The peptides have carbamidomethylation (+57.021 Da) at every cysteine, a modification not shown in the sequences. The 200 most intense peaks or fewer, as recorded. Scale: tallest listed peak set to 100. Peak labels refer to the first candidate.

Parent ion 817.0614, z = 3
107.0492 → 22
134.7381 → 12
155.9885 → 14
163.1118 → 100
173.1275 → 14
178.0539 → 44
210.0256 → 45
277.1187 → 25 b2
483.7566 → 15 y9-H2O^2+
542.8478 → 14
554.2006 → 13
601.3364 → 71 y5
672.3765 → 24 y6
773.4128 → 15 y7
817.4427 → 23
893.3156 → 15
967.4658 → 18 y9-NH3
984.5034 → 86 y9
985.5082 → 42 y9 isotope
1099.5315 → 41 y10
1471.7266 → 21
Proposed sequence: FEVDNM(ox)IVCLIDPNTAPLSER
Reliability: fairly confident, 90%
Close rivals: none close
Calculated monoisotopic mass: 2448.1665 Da
Precursor mass error: -1.7 ppm
Cleavages seen: 6 of 20
Order taken from the database: F1-E2, V3-I11, P13-N14, P17-R21

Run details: The protease here was trypsin. Fragmentation by HCD; spectra measured on Q Exactive.